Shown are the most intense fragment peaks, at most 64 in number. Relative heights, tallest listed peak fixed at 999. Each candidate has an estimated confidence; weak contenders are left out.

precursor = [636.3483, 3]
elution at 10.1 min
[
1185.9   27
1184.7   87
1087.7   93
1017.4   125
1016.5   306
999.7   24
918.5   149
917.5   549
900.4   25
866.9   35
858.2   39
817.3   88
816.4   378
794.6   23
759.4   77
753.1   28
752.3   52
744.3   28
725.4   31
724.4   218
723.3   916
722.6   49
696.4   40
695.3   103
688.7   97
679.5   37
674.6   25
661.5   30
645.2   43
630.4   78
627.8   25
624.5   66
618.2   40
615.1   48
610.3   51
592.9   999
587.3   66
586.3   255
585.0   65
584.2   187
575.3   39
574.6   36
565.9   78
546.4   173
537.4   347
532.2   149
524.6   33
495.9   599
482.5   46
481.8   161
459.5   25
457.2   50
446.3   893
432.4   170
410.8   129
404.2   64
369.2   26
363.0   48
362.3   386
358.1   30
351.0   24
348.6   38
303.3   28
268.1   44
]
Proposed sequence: [+229.1629]-QVEHPAVTGNLQTQR 99%
Modified residues: a TMT 6/10/11-plex tag on the N-terminus
Chemical formula: C78[13C]4H136N25[15N]O26
Error: +0.4 ppm
Bond coverage: 13 of 14
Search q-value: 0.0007
Protein's organism: Homo sapiens
Order not fixed by the main ion series: T13-Q14
Peaks accounted for: b1 = 358.1; b4++ = 362.3; y3 = 404.2; b5++ = 410.8; b6++ = 446.3; b2 = 457.2; b7++ = 495.9; y4 = 532.2; b8-H2O++ = 537.4; b8++ = 546.4; b3 = 586.3; b3 13C = 587.3; y11++ = 592.9; y5 = 645.2; y12++ = 661.5; b11++ = 688.7; a4 = 695.3; b4 = 723.3; b4 13C = 724.4; y6 = 759.4; y7 = 816.4; y7 13C = 817.3; b14++ = 866.9; y8 = 917.5; y8 13C = 918.5; y9 = 1016.5; y9 13C = 1017.4; y10 = 1087.7; y11 = 1184.7

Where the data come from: The sample under study is from Homo sapiens. The sample: material: cells (streptavidin-enriched proximity-labeled proteins); genotype: doxycycline-inducible AT1R-APEX overexpression; extract: biotin-streptavidin enrichment; method: TMT multiplexed labeling, Orbitrap. The peptides result from digestion with trypsin. Fragmented by CID. Low-resolution MS/MS; allow 0.5 m/z on fragment masses.